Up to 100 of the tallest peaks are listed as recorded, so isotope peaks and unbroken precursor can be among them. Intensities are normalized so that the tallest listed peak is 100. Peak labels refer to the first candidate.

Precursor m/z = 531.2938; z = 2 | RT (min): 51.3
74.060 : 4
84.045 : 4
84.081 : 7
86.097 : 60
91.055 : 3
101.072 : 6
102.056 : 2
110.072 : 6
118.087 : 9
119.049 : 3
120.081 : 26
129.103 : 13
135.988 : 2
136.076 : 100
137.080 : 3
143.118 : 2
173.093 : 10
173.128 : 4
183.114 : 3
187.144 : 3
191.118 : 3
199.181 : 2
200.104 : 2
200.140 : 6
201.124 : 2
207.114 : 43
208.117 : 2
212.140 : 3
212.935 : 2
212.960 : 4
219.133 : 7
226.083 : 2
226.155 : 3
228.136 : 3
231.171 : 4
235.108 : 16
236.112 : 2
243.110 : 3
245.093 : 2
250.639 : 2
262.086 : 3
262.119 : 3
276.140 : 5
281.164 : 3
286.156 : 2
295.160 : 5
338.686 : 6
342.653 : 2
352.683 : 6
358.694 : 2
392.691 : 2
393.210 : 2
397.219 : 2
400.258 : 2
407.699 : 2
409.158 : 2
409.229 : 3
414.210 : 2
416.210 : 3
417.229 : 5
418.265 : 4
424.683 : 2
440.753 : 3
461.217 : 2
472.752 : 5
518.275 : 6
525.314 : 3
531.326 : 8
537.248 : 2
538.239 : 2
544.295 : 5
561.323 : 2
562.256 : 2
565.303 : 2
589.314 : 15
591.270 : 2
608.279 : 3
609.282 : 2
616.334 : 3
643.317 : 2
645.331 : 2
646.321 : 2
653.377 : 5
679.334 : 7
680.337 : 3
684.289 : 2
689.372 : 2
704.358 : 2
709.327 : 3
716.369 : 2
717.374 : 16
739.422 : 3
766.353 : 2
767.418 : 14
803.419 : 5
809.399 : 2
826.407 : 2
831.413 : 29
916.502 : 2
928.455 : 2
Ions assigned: y1 +V (118.087), y2 +L (231.171), b3 +RLM(+15.99) (417.229), b4 +T (518.275), b5 +A (589.314), b5(2+) (295.160), b6 +Q (717.374), b7 +N (831.413), b7(2+) (416.210), b8(2+) +L (472.752), b4-H2O(2+) (250.639), b5-CH4SO (525.314), b5-H2O(2+) (286.156), b6-CH4SO (653.377), b7-CH4SO (767.418), b7-NH3(2+) (407.699), a6 (689.372), a7 (803.419), Imm-T (74.060), Imm-Q-NH3 (84.045), Imm-L/I (86.097), Imm-Q (101.072)
Interpretation: RLM(+15.99)TAQNLV (prob. 0.99)
Formula: C44H80N14O14S
Error: +2.9 ppm
Matched intensity: 33%
Backbone bonds with an ion: 6 of 8
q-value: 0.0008
Measured neutral mass: 1060.573 Da

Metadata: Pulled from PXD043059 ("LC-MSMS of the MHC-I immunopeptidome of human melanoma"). The sample was taken from Homo sapiens. The study maps the MHC class I immunopeptidome of human melanoma to identify tumor antigens for immunotherapy. HLA class I-bound peptides were immunopurified and sequenced by LC-MS/MS, and the peptides were identified against sample-specific databases built from RNA-sequencing. The deposited runs come from several melanoma samples (cell lines or tumor tissues), each injected once or twice, with no treatment groups. Conditions of this sample: extract: MHC class I immunoprecipitated peptides. No protease was added before measurement. Spectra were acquired on orbitrap.